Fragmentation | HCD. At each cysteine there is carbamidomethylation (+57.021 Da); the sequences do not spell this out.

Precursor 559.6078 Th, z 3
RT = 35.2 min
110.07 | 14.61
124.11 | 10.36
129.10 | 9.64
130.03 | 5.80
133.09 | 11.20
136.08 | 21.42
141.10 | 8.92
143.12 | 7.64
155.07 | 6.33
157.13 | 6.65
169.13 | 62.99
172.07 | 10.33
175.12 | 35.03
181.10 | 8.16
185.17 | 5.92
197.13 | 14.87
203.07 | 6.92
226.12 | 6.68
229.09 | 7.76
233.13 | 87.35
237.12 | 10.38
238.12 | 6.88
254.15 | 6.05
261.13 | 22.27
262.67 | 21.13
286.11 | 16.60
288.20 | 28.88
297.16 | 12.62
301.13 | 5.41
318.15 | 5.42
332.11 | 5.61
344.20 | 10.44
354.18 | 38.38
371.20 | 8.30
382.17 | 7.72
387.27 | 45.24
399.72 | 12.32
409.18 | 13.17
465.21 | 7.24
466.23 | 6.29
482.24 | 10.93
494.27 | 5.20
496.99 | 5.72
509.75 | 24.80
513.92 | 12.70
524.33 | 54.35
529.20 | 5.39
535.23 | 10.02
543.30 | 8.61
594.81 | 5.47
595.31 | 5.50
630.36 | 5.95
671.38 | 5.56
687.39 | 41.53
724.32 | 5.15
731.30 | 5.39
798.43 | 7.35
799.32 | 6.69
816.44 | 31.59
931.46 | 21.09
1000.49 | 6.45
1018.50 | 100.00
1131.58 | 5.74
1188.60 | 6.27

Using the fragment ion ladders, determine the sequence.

Precursor at m/z 559.6078 and 3+, hence neutral mass 1675.802 Da.

For the y series, read from the C-terminus and start from water plus a proton (19.018):
y1 175.12: +156.10 = R
y2 288.20: +113.08 = L/I
y3 387.27: +99.07 = V
y4 524.33: +137.06 = H
y5 687.39: +163.06 = Y
y6 816.44: +129.05 = E
y7 931.46: +115.02 = D
y8 1018.50: +87.04 = S
y9 1131.58: +113.08 = L/I
y10 1188.60: +57.02 = G
Going from the last y ion to the whole peptide (MH+): 488.21 = an open gap

b series, N-terminal end first, starting from the mass of a proton (1.007):
b2 261.13: +260.12 = a gap that may be L/I + M(+15.99), or P + Y (this step gives no order)
b3 318.15: +57.02 = G

Across the two ladders, b 318.15 to the complement of y 1188.60: 171.07 = a gap that may be G + N (this step gives no order)

Reading, N- to C-terminus: [260.12 Da]G[171.07 Da]GLSDEYHVLR (unresolved stretches are given as masses). I and L are not distinguished.

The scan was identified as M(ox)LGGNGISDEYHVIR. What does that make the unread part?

260.12 Da is M(ox)L, whose residues add up to 260.119.
171.07 Da is GN, whose residues add up to 171.064.
The whole peptide comes to 1675.799 Da, against 1675.802 measured.

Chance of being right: 99%
Peak labels: immonium H (110.07), immonium Y (136.08), int GN (172.07), y1+ (175.12), b2-CH4SO+ (197.13), int SD (203.07), int GGN (229.09), a2+ (233.13), b3-CH4SO+ (254.15), b2+ (261.13), y4++ (262.67), int GGNG (286.11), y2+ (288.20), int YH (301.13), b3+ (318.15), int SDE (332.11), y5++ (344.20), y3+ (387.27), y6-H2O++ (399.72), y7++ (466.23), b6-CH4SO+ (482.24), y8++ (509.75), y4+ (524.33), b6-NH3+ (529.20), y10++ (594.81), y10++ isotope (595.31), y5+ (687.39), y6-H2O+ (798.43), y6+ (816.44), y7+ (931.46), y8-H2O+ (1000.49), y8+ (1018.50), y9+ (1131.58), y10+ (1188.60)